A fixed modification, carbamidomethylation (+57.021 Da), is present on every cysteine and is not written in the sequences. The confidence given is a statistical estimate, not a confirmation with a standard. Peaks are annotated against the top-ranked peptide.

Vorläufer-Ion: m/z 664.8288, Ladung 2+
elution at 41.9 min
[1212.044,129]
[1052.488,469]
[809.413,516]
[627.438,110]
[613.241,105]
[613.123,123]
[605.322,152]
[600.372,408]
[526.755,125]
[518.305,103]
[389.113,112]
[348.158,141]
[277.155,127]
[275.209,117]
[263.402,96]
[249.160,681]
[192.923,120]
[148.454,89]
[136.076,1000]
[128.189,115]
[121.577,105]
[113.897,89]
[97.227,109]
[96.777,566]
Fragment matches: 136.076 = imm(Y); 249.160 = a(2); 275.209 = y(2); 277.155 = b(2); 526.755 = y(10) 2+; 605.322 = y(6); 809.413 = y(8); 1052.488 = y(10)
Peptide matches: {"YLNEGFSGGEKK": "90%"}
Mods: none | Chemical formula: C59H89N15O20 | Calculated mass: 1327.6408 Da | Bond coverage: 4 of 11 | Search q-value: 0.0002 | Taxon: Bacillus subtilis

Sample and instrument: Organisms in this study: Escherichia coli and Bacillus subtilis subsp. subtilis 6051-HGW. The sample: strain: ATCC 6051; material: cells; medium: Bacillus minimal medium with glucose; treatment: glucose-2-13C labeling; dose: 0% 13C2 glucose (natural abundance). The proteins had been digested by trypsin. MS/MS on Q Exactive Plus, fragmentation by HCD.